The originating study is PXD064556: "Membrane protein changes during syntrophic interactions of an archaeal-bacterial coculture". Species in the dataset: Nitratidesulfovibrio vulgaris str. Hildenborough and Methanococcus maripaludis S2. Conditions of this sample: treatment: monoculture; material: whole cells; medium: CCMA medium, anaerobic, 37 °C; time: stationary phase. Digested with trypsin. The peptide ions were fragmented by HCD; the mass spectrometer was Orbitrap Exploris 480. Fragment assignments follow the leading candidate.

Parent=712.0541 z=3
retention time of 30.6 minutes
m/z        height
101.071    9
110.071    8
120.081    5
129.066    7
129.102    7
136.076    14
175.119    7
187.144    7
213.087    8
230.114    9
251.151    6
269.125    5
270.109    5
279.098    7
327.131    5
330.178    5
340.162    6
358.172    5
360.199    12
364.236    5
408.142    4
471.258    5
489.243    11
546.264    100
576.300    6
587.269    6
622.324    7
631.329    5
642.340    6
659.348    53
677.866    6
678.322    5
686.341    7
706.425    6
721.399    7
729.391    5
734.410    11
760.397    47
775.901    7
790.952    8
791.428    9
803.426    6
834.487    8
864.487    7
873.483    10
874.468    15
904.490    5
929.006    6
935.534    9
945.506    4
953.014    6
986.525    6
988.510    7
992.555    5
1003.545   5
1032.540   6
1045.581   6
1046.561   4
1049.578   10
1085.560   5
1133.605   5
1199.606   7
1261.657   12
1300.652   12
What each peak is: y1 +R (175.12), y3 +AN (360.20), y4 +E (489.24), y5 +G (546.26), y6 +L (659.35), y6++ (330.18), y7 +T (760.40), y8 +L (873.48), y9 +D (988.51), y10 +P (1085.56), y12 +GG (1199.61), y13 +T (1300.65), y15++ +HI (775.90), y19++ (953.01), y20++ +T (1003.55), b2 +GA (129.07), b3 +T (230.11), b5 +GA (358.17), b6 +L (471.26), b8 +IH (721.40), b9 +I (834.49), b10 +T (935.53), b11 +G (992.56), b12 +G (1049.58), b14 +PD (1261.66), b14++ (631.33), b4-H2O (269.13), b5-H2O (340.16), b14-H2O++ (622.32), b16-H2O++ (729.39), a2 (101.07), internal PD (213.09), internal IH (251.15), internal GPD (270.11), internal GGPD (327.13), internal LIH (364.24), Imm-H (110.07)
Match: GATGALIHITGGPDLTLGEANR 90%
Matched intensity: 71% | Source protein: Cell division protein FtsZ (ftsz2, Q6LX52) | Position in protein: 273-294 | Taxon: Methanococcus maripaludis
Further peaks fit a co-eluting peptide: VSGEDVVVSGANKEFVGQTAANIEQATK/4 at m/z 712.87, with y5 (576.30), b6 (587.27), b7 (686.34), y7 (803.43), y8 (874.47), y9 (945.51)